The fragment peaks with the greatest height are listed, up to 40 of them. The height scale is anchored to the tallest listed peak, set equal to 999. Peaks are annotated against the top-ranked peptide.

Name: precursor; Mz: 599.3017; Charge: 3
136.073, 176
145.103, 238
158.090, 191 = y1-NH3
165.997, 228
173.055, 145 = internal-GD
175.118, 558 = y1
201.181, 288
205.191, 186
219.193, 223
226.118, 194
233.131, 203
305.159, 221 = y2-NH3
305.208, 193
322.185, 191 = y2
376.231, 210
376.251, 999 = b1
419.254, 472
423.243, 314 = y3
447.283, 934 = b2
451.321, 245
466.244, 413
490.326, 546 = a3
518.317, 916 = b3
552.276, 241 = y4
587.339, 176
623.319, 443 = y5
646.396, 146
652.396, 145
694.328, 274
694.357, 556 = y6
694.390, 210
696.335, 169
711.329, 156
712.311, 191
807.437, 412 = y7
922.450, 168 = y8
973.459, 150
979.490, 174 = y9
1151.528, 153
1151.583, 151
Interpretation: [iTRAQ8plex]-AAAQGNGDLAAETFR
Match confidence: very strong, 99%
Modifications: an iTRAQ 8-plex tag on the N-terminus
Elemental formula: C69[13C]7H122N23[15N]O26
Calculated monoisotopic mass: 1794.9167 Da
Precursor mass error: -18.6 ppm
Share of listed intensity explained: 57%
Bond coverage: 12 of 14
From protein: SUN domain-containing protein (SUN1, A0ABI7WBF6)
Protein positions: 252-266
Neutral mass: 1794.883 Da

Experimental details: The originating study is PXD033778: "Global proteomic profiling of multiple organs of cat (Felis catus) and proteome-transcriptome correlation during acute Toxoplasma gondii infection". Source species: Felis catus. Recorded for this sample: time: 7 days post-infection. Enzyme: trypsin. The instrument used was TripleTOF 5600.